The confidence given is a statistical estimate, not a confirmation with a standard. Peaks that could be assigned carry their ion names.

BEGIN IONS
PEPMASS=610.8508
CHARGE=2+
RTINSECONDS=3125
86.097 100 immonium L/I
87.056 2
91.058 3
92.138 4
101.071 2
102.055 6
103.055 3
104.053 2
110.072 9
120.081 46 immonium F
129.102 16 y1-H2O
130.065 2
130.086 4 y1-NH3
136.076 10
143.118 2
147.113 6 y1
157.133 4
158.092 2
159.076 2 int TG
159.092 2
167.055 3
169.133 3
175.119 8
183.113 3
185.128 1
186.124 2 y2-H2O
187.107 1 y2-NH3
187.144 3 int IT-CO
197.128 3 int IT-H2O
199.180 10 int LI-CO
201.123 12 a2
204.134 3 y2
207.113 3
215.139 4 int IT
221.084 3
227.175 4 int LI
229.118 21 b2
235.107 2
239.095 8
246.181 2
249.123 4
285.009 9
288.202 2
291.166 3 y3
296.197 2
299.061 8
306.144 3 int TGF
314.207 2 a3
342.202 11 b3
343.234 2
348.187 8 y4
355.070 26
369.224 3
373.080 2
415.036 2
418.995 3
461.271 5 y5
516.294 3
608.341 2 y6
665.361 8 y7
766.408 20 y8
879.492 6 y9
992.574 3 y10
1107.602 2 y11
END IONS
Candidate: IDLITGFLGSGK [almost certain, 99%]
PTMs: none | Formula: C56H93N13O17 | Theoretical neutral mass: 1219.6812 Da | Precursor error: +4.8 ppm | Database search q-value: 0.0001 | Source protein: CobW/P47K family protein (yeiR_1, C7GF73) | Residues: 4-15 | Species: Roseburia intestinalis | Neutral mass: 1219.687 Da

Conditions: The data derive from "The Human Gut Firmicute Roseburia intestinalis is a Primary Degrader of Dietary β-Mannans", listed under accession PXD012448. The sample derives from Roseburia intestinalis L1-82. Recorded for this sample: strain: L1-82; genome: PRJNA30005; medium: YCFA with 0.5% glucose; time: mid-exponential phase. Digest: trypsin. How were the spectra acquired? On Q Exactive, using HCD.